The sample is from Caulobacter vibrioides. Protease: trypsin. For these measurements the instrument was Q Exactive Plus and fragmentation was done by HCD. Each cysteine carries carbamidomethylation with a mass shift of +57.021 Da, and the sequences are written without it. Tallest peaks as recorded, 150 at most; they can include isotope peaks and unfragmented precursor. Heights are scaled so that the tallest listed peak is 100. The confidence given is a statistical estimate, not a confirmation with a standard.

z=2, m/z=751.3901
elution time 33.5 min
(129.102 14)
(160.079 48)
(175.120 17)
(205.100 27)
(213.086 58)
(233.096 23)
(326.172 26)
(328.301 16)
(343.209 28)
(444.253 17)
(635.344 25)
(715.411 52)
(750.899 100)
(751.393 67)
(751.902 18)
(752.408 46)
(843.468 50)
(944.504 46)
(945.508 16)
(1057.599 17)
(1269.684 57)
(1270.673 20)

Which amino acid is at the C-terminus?
R, arginine.

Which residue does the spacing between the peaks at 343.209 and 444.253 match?
A gap of 101.044 fits threonine (T), residue mass 101.048.

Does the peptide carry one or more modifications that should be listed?
No.

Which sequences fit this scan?
MTPDLTQSAITPAR, 0.99

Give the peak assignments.
y1	175.12
a2	205.10
PD internal	213.09
b2	233.10
PDL internal	326.17
y3	343.21
y4	444.25
y12^2	635.34
y7	715.41
p^2	751.39
p^2+i	751.90
y8	843.47
y10	1057.60
y12	1269.68

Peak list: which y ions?
y1, y3, y4, y7, y8, y10 and y12.

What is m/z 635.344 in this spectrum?
Peak m/z 635.344 -> y12^2: the last 12 residues (PDLTQSAITPAR), charge 2+.

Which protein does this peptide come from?
Sulfate adenylyltransferase subunit 2 (cysD, Q9A881), residues 1 to 14.